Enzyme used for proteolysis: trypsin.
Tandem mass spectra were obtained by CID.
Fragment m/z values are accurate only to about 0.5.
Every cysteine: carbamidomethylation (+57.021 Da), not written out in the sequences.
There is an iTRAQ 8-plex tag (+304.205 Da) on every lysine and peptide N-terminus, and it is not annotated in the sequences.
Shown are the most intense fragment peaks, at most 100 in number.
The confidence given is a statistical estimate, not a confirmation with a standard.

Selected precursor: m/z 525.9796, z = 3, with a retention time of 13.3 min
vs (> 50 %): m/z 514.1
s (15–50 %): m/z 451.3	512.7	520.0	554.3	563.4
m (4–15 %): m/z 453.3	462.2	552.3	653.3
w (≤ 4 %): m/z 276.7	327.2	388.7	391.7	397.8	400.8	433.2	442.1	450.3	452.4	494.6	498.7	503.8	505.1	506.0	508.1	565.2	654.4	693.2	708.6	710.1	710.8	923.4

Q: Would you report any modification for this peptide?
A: No, none.

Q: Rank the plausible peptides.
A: FIQTETTK, 99%

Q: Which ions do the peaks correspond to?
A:
451.3 y1
552.3 y2
653.3 y3
327.2 y3++
442.1 y5++
693.2 b3
923.4 b5
462.2 b5++
512.7 b6++
388.7 b4-H2O++
453.3 b5-H2O++
503.8 b6-H2O++
520.0 precursor-H2O+++
452.4 y1 iso1
654.4 y3 iso1

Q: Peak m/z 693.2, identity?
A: The m/z 693.2 peak is b3, meaning the first 3 residues (FIQ), charge 1+.

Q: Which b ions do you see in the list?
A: b3, b5 and b6.

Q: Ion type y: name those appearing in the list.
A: y1, y2, y3 and y5.

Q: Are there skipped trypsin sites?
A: Missed sites: 0.